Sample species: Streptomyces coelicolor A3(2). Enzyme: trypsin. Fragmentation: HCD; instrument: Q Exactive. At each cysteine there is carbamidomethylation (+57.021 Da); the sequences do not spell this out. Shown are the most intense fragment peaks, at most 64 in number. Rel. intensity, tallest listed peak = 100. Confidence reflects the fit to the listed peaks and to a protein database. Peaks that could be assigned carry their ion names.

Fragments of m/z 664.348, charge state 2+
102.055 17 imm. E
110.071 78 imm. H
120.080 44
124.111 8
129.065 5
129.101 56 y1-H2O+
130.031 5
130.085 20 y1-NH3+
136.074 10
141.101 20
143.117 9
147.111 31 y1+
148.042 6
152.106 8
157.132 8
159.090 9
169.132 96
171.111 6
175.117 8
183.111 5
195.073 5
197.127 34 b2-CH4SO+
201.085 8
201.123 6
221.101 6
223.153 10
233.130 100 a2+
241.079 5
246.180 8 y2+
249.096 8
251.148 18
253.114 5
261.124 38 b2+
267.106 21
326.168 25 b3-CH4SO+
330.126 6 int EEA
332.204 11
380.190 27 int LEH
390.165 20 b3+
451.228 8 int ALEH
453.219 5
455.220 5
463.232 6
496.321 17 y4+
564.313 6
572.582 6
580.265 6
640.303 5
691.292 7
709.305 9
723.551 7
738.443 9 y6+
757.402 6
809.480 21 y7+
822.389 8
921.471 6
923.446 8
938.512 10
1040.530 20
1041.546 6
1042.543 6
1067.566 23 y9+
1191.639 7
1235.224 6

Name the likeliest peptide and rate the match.
M(+15.99)LEEALEHLVK, probability 0.99